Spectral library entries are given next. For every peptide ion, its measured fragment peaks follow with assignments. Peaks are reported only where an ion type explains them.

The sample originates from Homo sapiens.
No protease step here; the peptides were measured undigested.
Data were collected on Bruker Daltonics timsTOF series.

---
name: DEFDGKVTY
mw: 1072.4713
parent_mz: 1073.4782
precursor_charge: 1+
mz: [301.1460,448.2120,507.1650,510.2890,564.1870,567.3060,674.2740,682.3390,692.2840,763.3540,773.3440,791.3500,811.3790,829.4060,874.3890,892.4020,958.4600,1055.4510]
rel_int: [4,5,7,4,9,8,8,8,16,12,14,100,2,5,8,34,7,11]
assignment: ["internal DGK","internal FDGK","b4","y4","b5","y5","b6-H2O","y6","b6","a7","b7-H2O","b7","y7-H2O","y7","b8-H2O","b8","y8","precursor-H2O"]
Reliability: very high, 99%

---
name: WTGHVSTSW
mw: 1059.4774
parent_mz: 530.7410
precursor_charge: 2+
mz: [454.2100,482.2160,553.2830,581.2780,668.3100,741.3530,751.3470,769.3600,773.3550,828.3910,838.3800,839.3730,856.3900,874.4010]
rel_int: [11,56,52,60,39,13,70,52,51,30,70,25,100,67]
assignment: ["a4","b4","a5","b5","b6","a7","b7-H2O","b7","y7","a8","b8-H2O","b8-H2O iso1","b8","y8"]
Reliability: very high, 99%

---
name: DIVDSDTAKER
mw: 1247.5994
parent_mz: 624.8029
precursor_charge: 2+
mz: [229.1140,415.2240,417.1550,432.2460,443.2100,501.7360,503.2880,558.2820,604.3370,615.8040,719.3610,788.3860,806.3920,903.4180,921.4220,1020.4890,1074.4840,1133.5720,1248.5940]
rel_int: [2,1,2,2,2,2,2,2,13,2,13,3,30,5,73,79,2,4,100]
assignment: ["b2","y3-NH3","internal VDSD","y3","b4","y9-H2O 2+","y4","y10-H2O 2+","y5","precursor-H2O 2+","y6","y7-H2O","y7","y8-H2O","y8","y9","b10","y10","precursor"]
Reliability: very high, 99%